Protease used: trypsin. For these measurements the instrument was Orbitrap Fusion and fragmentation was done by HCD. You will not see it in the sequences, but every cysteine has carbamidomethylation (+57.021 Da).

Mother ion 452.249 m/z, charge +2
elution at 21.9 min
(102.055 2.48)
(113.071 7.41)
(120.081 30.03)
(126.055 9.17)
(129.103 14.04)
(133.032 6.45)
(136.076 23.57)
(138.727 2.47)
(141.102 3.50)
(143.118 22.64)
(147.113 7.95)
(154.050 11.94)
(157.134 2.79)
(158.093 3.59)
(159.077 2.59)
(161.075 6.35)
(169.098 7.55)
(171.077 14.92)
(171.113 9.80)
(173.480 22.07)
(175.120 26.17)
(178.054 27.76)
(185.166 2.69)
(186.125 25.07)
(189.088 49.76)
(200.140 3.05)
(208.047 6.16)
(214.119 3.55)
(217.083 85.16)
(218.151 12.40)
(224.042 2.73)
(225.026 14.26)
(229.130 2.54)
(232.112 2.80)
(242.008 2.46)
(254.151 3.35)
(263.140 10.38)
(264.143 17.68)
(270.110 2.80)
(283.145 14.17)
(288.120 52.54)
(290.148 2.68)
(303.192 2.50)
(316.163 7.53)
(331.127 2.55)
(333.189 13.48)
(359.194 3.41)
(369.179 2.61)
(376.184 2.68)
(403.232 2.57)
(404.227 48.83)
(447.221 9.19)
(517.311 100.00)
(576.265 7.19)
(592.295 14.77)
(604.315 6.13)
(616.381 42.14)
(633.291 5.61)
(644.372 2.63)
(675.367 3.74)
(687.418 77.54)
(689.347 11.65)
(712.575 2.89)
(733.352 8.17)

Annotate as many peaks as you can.
517.31 = y(5); 217.08 = b(2); 687.42 = y(7); 288.12 = b(3); 189.09 = a(2); 404.23 = y(4); 616.38 = y(6); 175.12 = y(1); 143.12 = internal AV-CO; 333.19 = y(3); 171.11 = internal AV; 316.16 = y(3)-NH3; 158.09 = y(1)-NH3; 270.11 = b(3)-H2O; 369.18 = b(4)-H2O; 159.08 = internal AS; 229.13 = y(2)-NH3; 102.06 = E immonium

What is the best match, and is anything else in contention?
SEAVLASAR [secure, 99%]

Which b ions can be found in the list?
b2 and b3.

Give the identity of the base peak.
The ion y(5) gives the peak at m/z 517.311; it corresponds to the last 5 residues (LASAR), charge 1+.